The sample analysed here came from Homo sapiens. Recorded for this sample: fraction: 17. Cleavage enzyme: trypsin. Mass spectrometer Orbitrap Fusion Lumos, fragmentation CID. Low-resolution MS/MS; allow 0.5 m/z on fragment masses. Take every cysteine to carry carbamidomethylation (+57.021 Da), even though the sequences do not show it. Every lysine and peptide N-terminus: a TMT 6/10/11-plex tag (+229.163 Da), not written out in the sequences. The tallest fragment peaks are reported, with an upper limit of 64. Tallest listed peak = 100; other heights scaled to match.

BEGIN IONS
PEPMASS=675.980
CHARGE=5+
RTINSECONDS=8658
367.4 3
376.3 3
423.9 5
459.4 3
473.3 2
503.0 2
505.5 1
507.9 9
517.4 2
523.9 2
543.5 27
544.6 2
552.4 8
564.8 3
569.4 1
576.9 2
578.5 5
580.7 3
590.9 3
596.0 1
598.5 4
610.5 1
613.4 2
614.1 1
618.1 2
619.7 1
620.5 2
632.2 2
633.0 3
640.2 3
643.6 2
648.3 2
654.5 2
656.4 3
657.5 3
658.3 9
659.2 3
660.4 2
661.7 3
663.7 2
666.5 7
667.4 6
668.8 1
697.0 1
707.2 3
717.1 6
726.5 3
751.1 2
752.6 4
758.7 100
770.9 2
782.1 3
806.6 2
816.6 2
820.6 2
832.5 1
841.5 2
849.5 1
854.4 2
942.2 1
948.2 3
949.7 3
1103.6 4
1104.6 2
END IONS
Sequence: LTLVCESAPGPITM(+15.99)DLTGDLEALKK [98%]
Modifications: oxidation on M14; Molecular formula: C140[13C]12H258N31[15N]3O46S2; Calculated mass: 3374.8650 Da; Intensity explained: 54%; Cleavages seen: 5 of 24; Taxon: Homo sapiens; Measured neutral mass: 3374.864 Da; Order not shown by the fragments: L1-V4, E6-A8, P9-T17, G18-K24
Identified fragments: 376.3: y1; 507.9: b7-H2O++; 543.5: b8-H2O++; 552.4: b8++; 656.4: b4; 666.5: y8++; 758.7: y17+++; 816.6: b5; 1103.6: b8; 1104.6: b8 isotope